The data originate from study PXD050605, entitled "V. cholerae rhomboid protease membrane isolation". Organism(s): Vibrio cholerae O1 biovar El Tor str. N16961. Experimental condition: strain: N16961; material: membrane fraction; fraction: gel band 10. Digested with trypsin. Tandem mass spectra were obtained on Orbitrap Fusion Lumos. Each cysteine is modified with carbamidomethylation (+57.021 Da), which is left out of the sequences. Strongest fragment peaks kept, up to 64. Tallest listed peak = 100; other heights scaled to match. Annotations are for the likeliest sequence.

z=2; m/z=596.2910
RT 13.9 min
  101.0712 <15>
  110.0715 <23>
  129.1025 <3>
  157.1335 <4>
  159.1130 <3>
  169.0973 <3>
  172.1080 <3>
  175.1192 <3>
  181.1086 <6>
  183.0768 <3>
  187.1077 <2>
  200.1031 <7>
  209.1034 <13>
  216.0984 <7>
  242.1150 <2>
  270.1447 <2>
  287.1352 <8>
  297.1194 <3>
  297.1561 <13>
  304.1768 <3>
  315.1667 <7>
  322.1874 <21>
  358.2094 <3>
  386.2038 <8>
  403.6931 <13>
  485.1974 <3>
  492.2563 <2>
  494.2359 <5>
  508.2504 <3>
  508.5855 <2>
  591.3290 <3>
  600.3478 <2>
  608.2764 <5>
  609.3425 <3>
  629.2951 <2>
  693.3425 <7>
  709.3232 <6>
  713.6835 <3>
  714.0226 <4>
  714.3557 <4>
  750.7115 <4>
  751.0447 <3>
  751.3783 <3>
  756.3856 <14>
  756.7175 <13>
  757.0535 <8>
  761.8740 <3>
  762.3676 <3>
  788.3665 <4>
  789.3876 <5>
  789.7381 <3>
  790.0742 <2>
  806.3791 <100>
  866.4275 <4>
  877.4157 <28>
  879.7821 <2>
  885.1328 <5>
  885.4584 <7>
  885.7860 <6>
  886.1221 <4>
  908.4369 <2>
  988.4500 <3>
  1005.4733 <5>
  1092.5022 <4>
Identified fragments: y1 (175.1192), y2 (322.1874), y5 (608.2764), y6 (709.3232), y7 (806.3791), y7²⁺ (403.6931), y8 (877.4157), y9 (1005.4733), y10 (1092.5022), b2 (187.1077), b3 (315.1667), b4 (386.2038), y2-H2O (304.1768), y7-H2O (788.3665), y9-NH3 (988.4500), y9-H2O²⁺ (494.2359), b2-H2O (169.0973), b3-H2O (297.1561), a2 (159.1130), a4 (358.2094), internal-QA-CO (172.1080), internal-QA (200.1031), internal-SQ (216.0984), internal-APT (270.1447), internal-SQA (287.1352), internal-PTGND (485.1974), immonium Q (101.0712)
Suggested sequence: VSQAPTGNDFR
Confidence: 98%
Formula: C50H78N16O18 | Monoisotopic mass: 1190.5680 Da | Error: -0.5 ppm | Share of listed intensity explained: 61% | Measured neutral mass: 1190.567 Da | Stretches of unproven order: G7-D9